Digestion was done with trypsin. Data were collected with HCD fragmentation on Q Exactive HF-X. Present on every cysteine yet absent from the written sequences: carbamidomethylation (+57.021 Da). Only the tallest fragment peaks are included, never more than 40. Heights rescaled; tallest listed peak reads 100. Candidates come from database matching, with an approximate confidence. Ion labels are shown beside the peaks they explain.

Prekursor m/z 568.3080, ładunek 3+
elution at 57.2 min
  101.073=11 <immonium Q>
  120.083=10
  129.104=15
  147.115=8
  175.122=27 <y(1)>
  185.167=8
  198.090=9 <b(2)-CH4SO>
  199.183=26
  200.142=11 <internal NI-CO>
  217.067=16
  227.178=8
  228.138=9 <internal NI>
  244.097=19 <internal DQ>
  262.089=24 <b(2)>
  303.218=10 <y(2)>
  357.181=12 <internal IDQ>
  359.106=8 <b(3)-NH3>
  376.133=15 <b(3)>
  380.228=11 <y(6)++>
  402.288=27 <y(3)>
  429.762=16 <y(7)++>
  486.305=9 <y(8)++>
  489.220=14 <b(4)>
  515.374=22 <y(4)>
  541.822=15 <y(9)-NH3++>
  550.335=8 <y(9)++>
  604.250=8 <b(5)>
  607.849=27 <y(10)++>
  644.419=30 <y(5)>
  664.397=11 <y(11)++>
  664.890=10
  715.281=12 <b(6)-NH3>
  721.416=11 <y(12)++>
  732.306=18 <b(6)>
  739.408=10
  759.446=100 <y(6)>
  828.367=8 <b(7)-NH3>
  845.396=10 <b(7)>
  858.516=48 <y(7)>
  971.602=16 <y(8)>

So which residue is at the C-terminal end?
Arginine, written R.

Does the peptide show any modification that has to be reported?
Yes, the peptide has oxidation on M1.

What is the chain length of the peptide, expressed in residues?
It contains 14 residues.

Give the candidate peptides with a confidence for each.
M[Oxidation]NNIDQLVDEIVKR
Reliability: 0.99